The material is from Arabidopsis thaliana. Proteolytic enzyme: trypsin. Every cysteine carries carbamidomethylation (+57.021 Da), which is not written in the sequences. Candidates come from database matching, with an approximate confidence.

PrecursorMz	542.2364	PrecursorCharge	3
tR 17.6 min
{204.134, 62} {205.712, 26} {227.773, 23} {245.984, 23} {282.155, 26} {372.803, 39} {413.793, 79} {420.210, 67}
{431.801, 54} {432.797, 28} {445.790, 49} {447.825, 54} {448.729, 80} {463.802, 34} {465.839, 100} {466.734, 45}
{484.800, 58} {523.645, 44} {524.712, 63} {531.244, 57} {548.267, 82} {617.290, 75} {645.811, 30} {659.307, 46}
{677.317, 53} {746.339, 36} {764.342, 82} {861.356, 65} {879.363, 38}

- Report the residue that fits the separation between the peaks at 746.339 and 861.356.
  The observed gap, 115.017, agrees with the residue mass of aspartate (D), 115.027.

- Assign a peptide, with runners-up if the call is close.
  KQSSGEEDSEQSEGK
Match confidence: 99%
Competing matches: none

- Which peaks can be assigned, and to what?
  y2: 204.134
y4: 420.210
y5: 548.267
y6: 677.317
y7: 764.342
y8: 879.363
b6: 617.290
b7: 746.339
b8: 861.356
y5-NH3: 531.244
y6-H2O: 659.307

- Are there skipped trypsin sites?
  Total missed: 1 (after K1).

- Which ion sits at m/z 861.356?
  Peak at m/z 861.356, assigned b8: the first 8 residues (KQSSGEED), charge 1+.

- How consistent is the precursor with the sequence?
  Calculated m/z 542.2359 implies an error of +0.8 ppm.